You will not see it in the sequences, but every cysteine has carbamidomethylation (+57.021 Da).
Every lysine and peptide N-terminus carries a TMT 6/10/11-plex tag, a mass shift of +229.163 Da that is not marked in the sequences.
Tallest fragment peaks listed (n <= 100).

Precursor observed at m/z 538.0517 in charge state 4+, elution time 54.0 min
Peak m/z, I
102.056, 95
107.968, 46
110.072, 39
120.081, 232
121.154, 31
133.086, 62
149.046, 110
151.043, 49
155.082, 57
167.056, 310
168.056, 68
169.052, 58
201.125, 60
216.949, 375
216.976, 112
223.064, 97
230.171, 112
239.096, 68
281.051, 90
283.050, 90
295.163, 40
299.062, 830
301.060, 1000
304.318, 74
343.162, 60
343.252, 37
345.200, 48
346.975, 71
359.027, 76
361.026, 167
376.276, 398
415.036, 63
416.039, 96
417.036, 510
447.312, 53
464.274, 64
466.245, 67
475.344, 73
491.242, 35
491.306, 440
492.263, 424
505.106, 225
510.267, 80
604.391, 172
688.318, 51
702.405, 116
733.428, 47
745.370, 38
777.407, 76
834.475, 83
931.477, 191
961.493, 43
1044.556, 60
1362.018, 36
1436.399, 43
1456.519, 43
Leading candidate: DFPLNDLLSATELDK [0.99]
PTMs: only the fixed ones; Monoisotopic mass: 2148.1720 Da; Mass error: +2.6 ppm; Matched intensity: 31%; Backbone bonds with an ion: 10 of 14; Order not fixed by the main ion series: P3-L4, N5-D6, L8-A10
Peaks accounted for:
376.28  y1
491.31  y2
604.39  y3
733.43  y4
834.48  y5
345.20  b1
492.26  b2
702.41  b4
931.48  b6
1044.56  b7
464.27  a2
343.16  int(LND)
102.06  imm E
120.08  imm F
230.17  intact tag

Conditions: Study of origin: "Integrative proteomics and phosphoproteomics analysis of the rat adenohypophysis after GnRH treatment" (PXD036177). The sample comes from Rattus norvegicus. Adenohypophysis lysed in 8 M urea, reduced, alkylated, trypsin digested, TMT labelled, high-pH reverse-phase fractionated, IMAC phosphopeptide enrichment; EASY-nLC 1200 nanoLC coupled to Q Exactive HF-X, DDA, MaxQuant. Recorded for this sample: material: adenohypophysis; multiplexed conditions: negative control and GnRH (gonadorelin) treated. Digested with trypsin. Fragmentation mode: HCD.